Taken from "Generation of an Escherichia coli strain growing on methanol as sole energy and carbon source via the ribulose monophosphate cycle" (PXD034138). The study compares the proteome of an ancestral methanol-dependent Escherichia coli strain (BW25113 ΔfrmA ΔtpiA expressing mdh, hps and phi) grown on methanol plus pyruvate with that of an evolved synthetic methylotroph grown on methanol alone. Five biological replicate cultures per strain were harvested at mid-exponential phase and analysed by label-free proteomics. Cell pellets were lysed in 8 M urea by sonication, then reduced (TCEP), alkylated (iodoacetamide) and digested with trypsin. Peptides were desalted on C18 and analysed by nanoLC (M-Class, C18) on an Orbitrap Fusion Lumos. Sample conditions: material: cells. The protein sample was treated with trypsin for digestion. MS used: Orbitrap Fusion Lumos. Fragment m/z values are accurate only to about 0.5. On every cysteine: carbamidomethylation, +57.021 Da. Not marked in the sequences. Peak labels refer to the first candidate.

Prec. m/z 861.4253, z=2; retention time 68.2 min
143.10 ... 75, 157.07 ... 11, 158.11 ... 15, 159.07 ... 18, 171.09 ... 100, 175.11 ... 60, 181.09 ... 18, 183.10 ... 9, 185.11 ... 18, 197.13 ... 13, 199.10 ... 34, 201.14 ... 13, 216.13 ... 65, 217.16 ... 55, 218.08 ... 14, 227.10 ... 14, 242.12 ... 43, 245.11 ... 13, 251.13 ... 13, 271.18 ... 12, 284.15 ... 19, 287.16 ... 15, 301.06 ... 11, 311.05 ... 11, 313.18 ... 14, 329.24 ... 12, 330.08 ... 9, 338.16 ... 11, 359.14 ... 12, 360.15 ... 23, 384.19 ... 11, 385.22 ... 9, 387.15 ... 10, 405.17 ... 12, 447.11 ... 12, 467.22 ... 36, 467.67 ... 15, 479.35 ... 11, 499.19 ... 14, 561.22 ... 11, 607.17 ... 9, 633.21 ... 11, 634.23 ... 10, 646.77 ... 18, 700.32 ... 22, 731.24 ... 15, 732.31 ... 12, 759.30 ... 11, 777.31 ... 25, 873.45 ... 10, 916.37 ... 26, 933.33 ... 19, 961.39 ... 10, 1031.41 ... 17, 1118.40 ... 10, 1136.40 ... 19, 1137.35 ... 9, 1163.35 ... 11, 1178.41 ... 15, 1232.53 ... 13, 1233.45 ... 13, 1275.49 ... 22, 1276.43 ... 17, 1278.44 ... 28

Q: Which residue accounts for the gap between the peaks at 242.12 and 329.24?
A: The two peaks differ by 87.12; this matches serine (S), residue mass 87.03.

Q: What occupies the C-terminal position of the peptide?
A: Residue: arginine (R).

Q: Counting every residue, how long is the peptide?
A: Its length is 16 residues.

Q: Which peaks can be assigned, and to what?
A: y1 at 175.11; y3 at 405.17; y4 at 561.22; y8 at 933.33; y8 2+ at 467.22; y11 2+ at 646.77; b2 at 171.09; b3 at 242.12; b4 at 329.24; y1-H2O at 157.07; y1-NH3 at 158.11; y2-NH3 at 287.16; y3-H2O at 387.15; y6-NH3 at 700.32; y9-NH3 at 1031.41; b4-H2O at 311.05; a2 at 143.10; a4 at 301.06; a6 at 499.19

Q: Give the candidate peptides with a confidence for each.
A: {"GLASTPFDSEGVRTER": "99%"}